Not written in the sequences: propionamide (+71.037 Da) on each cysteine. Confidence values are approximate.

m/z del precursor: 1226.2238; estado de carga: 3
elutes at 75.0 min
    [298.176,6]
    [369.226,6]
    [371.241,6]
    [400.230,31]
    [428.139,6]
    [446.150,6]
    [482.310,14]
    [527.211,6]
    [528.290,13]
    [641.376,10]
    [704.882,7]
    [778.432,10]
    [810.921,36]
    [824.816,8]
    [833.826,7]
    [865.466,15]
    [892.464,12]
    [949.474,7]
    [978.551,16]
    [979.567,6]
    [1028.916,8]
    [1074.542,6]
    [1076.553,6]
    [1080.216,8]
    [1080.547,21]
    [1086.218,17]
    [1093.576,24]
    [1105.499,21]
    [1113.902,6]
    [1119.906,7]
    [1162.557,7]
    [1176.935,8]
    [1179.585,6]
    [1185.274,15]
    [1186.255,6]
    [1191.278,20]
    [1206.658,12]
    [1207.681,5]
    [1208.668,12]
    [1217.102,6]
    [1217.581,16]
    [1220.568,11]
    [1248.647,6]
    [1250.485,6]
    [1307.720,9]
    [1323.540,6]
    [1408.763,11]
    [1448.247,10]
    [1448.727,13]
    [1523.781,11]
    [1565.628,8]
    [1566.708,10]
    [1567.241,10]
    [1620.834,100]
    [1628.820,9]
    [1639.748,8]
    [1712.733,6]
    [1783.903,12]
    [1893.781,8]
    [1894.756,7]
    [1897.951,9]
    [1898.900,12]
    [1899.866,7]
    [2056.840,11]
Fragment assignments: y3 = 400.230 | y4 = 528.290 | y5 = 641.376 | y6 = 778.432 | y7 = 865.466 | y8 = 978.551 | y9 = 1093.576 | y10 = 1206.658 | y11 = 1307.720 | y12 = 1408.763 | y12(2+) = 704.882 | y13 = 1523.781 | y14 = 1620.834 | y14(2+) = 810.921 | y15 = 1783.903 | y15(2+) = 892.464 | y16 = 1897.951 | y16(2+) = 949.474 | y27(2+) = 1566.708 | b4 = 446.150 | b11 = 1250.485 | b15(2+) = 833.826 | b17 = 1893.781 | b18 = 2056.840 | b18(2+) = 1028.916 | y9-17 = 1076.553 | b4-18 = 428.139 | b5-18 = 527.211 | b15-18(2+) = 824.816 | p-17(3+) = 1220.568
Call: DQDSVGEM[+15.9949]KDEGEETLNYPDTTIDLSHLQPQR (very strong)
PTMs: oxidation on M8 | Formula: C152H238N42O62S | Theoretical neutral mass: 3675.6482 Da | Bonds covered: 18 of 31 | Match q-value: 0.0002 | Organism: Homo sapiens | Measured neutral mass: 3675.650 Da

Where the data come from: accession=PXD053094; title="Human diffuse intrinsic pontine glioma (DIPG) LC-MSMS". The sample originates from Homo sapiens. Recorded for this sample: material: anti-Flag immunoprecipitate from whole-cell lysate; extract: Flag affinity pull-down, SDS-PAGE gel bands. Proteolysis: trypsin. Run on Q Exactive HF, fragmented with HCD.